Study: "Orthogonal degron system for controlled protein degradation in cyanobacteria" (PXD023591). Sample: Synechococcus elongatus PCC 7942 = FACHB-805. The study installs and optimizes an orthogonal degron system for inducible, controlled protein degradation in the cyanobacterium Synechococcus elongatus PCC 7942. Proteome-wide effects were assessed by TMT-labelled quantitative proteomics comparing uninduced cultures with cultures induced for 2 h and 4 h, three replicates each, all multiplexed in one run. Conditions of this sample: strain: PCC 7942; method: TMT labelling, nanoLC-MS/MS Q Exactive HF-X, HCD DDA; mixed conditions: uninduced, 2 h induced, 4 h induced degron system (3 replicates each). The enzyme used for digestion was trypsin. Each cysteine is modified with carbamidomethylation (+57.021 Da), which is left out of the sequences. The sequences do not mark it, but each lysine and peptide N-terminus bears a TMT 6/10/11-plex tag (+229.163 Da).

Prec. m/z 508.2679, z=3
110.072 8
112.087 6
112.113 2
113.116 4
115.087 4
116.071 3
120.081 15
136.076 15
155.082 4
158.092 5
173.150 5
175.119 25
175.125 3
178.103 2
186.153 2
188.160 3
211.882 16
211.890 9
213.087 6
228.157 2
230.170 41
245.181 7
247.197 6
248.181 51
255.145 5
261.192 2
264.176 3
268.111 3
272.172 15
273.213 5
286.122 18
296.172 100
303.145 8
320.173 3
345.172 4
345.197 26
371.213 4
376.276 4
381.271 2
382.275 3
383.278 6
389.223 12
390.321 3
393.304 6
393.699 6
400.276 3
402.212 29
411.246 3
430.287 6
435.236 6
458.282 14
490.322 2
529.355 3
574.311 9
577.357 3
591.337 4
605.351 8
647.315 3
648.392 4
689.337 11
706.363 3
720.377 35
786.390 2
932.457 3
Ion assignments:
112.087 R-NH3 immonium
120.081 F immonium
136.076 Y immonium
158.092 y(1)-NH3+
175.119 y(1)+
213.087 DP internal
230.170 intact tag
255.145 y(2)-NH3+
272.172 y(2)+
296.172 y(4)++
320.173 YR internal
345.172 y(5)-NH3++
345.197 b(1)+
393.699 y(6)-NH3++
402.212 y(6)++
411.246 y(3)-NH3+
430.287 a(2)+
458.282 b(2)+
574.311 y(4)-NH3+
577.357 a(3)+
591.337 y(4)+
605.351 b(3)+
689.337 y(5)-NH3+
706.363 y(5)+
720.377 b(4)+
786.390 y(6)-NH3+
932.457 b(6)+
Possible sequences:
1. DIFDPDYRPR, probability 99%
Mods: only the fixed ones
Elemental formula: C66[13C]4H104N17[15N]O20
Theoretical neutral mass: 1521.7779 Da
Neutral mass: 1521.782 Da
Residues whose order the peaks leave open: Y7-R8